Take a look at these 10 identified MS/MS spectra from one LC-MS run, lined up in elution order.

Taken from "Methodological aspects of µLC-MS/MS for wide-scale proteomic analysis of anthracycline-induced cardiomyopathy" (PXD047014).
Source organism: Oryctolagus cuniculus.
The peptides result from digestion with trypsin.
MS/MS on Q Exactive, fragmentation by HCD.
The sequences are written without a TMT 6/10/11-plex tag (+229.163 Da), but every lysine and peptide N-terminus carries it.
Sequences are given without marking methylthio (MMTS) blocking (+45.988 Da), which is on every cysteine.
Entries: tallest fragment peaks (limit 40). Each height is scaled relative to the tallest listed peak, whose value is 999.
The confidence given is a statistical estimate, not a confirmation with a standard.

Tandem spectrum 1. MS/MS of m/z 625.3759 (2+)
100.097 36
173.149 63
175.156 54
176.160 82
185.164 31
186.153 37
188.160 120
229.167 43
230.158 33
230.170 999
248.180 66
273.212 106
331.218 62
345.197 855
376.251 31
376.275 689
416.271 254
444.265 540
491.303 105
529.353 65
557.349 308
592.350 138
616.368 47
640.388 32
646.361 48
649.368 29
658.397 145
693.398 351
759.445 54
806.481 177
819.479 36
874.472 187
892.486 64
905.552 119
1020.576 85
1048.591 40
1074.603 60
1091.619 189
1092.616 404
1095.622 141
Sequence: DVITTDK
Estimated probability: 0.99
Also possible: none close
Assignments: 376.275 y1, 491.303 y2, 592.350 y3, 693.398 y4, 806.481 y5, 905.552 y6, 345.197 b1, 444.265 b2, 557.349 b3, 658.397 b4, 759.445 b5, 874.472 b6, 640.388 b4-H2O, 416.271 a2, 529.353 a3, 616.368 p-H2O^2, 230.170 cleaved tag

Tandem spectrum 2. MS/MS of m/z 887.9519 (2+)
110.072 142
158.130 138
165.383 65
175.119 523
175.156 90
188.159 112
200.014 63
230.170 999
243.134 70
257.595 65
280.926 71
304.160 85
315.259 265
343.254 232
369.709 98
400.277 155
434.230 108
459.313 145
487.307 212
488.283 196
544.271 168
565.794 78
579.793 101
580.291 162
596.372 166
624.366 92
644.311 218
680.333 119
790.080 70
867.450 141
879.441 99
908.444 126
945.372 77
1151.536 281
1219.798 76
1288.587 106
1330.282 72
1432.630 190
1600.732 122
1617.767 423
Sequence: IGSHGGEYGAEALER
Estimated probability: 0.99
Also possible: none close
Assignments: 175.119 y1, 304.160 y2, 488.283 y4, 908.444 y8, 1151.536 y11, 1288.587 y12, 1432.630 y14, 343.254 b1, 400.277 b2, 487.307 b3, 624.366 b4, 867.450 b7, 434.230 b7^2, 544.271 b9^2, 579.793 b10^2, 644.311 b11^2, 315.259 a1, 459.313 a3, 596.372 a4, 879.441 p-NH3^2, 243.134 LE internal, 110.072 imm(H), 230.170 cleaved tag

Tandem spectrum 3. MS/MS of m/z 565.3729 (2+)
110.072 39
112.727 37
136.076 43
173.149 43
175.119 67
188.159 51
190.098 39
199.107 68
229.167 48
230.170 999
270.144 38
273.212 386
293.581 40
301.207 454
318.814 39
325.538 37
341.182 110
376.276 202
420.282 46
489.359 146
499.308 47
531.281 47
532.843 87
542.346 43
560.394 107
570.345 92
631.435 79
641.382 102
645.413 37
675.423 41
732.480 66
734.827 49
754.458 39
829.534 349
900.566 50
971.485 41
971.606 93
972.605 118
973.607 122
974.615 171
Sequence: APTAALK
Estimated probability: 0.99
Also possible: none close
Assignments: 376.276 y1, 489.359 y2, 560.394 y3, 631.435 y4, 732.480 y5, 829.534 y6, 301.207 b1, 499.308 b3, 570.345 b4, 641.382 b5, 273.212 a1, 542.346 a4, 199.107 PT internal, 270.144 PTA internal, 341.182 PTAA internal, 230.170 cleaved tag

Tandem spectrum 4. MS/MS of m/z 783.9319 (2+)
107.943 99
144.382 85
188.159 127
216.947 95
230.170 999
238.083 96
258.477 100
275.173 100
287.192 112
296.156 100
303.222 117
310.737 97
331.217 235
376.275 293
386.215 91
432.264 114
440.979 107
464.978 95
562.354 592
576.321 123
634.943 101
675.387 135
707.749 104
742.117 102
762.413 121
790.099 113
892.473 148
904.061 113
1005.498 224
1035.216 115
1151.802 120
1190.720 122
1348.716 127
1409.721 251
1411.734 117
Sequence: TTSGVTNDWK
Estimated probability: 0.99
Also possible: none close
Assignments: 376.275 y1, 562.354 y2, 892.473 y5, 331.217 b1, 432.264 b2, 576.321 b4, 675.387 b5, 1005.498 b8, 303.222 a1, 230.170 cleaved tag

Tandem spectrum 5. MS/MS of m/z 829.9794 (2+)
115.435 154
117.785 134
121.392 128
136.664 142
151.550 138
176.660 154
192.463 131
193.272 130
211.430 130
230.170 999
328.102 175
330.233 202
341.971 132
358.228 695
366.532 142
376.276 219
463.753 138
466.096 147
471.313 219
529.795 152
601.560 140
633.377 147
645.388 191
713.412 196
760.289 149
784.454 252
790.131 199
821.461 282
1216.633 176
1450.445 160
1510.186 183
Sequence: QIQNAIEQEK
Estimated probability: 0.99
Also possible: none close
Assignments: 376.276 y1, 633.377 y3, 358.228 b1, 471.313 b2, 713.412 b4, 784.454 b5, 330.233 a1, 821.461 p-NH3^2, 230.170 cleaved tag

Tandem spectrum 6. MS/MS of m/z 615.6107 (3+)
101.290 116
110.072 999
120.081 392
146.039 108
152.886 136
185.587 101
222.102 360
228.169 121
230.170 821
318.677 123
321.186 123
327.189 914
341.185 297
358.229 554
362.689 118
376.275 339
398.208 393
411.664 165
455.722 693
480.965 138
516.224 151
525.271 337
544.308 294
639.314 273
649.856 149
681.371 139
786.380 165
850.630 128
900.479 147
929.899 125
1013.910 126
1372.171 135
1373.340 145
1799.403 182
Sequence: QWHNDCFNCK
Estimated probability: 0.99
Also possible: none close
Assignments: 376.275 y1, 525.271 y2, 639.314 y3, 786.380 y4, 358.229 b1, 544.308 b2, 681.371 b3, 341.185 b3^2, 398.208 b4^2, 455.722 b5^2, 110.072 imm(H), 120.081 imm(F), 230.170 cleaved tag

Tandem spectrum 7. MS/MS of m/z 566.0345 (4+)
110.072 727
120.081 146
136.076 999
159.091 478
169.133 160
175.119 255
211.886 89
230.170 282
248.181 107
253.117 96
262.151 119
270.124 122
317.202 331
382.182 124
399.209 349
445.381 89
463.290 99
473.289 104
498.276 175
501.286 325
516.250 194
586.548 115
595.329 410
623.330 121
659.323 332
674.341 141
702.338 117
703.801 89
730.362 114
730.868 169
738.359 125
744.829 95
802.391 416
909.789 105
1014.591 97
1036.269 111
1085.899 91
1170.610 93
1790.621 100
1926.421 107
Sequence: SPSWDPFRDWYPVHSR
Estimated probability: 0.99
Also possible: none close
Assignments: 175.119 y1, 262.151 y2, 399.209 y3, 498.276 y4, 595.329 y5, 730.362 y11^2, 317.202 b1, 501.286 b3, 802.391 b5, 659.323 b9^2, 382.182 y3-NH3, 473.289 a3, 702.338 PFRDW internal, 110.072 imm(H), 120.081 imm(F), 136.076 imm(Y), 159.091 imm(W), 230.170 cleaved tag, 730.868 y11^2+i

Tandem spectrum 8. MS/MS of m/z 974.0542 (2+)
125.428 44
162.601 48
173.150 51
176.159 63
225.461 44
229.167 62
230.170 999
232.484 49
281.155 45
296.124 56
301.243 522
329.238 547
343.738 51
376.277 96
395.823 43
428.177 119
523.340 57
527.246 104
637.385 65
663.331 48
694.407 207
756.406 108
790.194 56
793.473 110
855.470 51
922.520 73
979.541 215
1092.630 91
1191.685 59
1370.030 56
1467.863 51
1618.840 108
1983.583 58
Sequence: VPSENVLGEVGGGFK
Estimated probability: 0.99
Also possible: none close
Assignments: 376.277 y1, 523.340 y2, 637.385 y4, 694.407 y5, 793.473 y6, 922.520 y7, 979.541 y8, 1092.630 y9, 1191.685 y10, 1618.840 y14, 329.238 b1, 756.406 b5, 855.470 b6, 301.243 a1, 428.177 PSEN internal, 527.246 PSENV internal, 230.170 cleaved tag

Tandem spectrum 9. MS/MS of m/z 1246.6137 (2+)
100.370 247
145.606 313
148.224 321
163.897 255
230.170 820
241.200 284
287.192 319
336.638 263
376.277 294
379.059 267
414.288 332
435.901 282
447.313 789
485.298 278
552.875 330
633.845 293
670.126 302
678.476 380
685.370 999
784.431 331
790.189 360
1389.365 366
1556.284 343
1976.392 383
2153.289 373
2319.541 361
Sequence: GPSVDVTMPDVDLECPDAK
Estimated probability: 0.90
Also possible: none close
Assignments: 376.277 y1, 447.313 y2, 287.192 b1, 685.370 b5, 784.431 b6, 230.170 cleaved tag

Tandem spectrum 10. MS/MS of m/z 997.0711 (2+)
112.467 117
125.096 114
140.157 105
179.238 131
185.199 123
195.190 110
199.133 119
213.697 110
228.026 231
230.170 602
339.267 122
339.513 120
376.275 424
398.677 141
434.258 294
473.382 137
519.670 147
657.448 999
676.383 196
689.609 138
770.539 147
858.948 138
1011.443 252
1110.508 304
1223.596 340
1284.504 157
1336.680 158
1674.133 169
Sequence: FGLEGCEVLIPALK
Estimated probability: 0.99
Also possible: none close
Assignments: 376.275 y1, 657.448 y4, 770.539 y5, 434.258 b2, 676.383 b4, 1011.443 b7, 1110.508 b8, 1223.596 b9, 1336.680 b10, 230.170 cleaved tag